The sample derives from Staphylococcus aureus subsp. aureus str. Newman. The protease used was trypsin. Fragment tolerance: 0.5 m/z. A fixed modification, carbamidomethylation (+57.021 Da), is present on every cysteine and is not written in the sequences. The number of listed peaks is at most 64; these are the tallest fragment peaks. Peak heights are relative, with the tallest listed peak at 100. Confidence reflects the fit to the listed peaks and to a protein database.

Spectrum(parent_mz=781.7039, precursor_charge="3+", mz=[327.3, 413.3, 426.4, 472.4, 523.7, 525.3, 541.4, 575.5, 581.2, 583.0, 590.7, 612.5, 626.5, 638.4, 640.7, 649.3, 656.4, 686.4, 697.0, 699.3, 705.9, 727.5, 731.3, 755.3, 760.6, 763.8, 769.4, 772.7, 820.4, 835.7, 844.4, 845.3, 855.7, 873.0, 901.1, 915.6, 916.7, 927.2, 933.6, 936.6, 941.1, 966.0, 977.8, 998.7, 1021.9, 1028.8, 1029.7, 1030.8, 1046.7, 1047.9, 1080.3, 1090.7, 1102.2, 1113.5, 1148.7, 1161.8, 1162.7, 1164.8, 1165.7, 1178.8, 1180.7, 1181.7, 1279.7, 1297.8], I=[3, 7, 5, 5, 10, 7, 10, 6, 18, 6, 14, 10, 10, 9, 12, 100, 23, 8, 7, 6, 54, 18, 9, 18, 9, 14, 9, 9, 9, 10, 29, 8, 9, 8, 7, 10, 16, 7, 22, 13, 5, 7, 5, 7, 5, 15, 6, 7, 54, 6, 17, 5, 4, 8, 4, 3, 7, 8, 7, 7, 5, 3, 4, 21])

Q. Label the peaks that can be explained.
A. [(413.3, "y3"), (541.4, "y4"), (612.5, "y5"), (727.5, "y6"), (855.7, "y7"), (1113.5, "y9"), (1297.8, "y11"), (649.3, "y11 2+"), (705.9, "y12 2+"), (844.4, "y14 2+"), (901.1, "y15 2+"), (936.6, "y16 2+"), (472.4, "b5"), (656.4, "b7"), (933.6, "b9"), (1046.7, "b10"), (523.7, "b10 2+"), (966.0, "b18 2+"), (1030.8, "b19 2+"), (1080.3, "b20 2+"), (1279.7, "y11-H2O"), (697.0, "y12-H2O 2+"), (835.7, "y14-H2O 2+"), (525.3, "b6-H2O"), (638.4, "b7-H2O"), (915.6, "b9-H2O")]

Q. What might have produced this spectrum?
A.
1. EGADVAINYLPSEEQDAQEVR[Label:13C(6)15N(4)]: 99%

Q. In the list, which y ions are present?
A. y3, y4, y5, y6, y7, y9, y11, y12, y14, y15 and y16.

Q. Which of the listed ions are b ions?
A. b5, b7, b9, b10, b18, b19 and b20.

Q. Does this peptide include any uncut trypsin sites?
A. No, none.

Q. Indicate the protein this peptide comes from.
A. Oxidoreductase, short chain dehydrogenase/reductase family protein (NWMN_2229, A0A0H3KEP6), residues 71 to 91.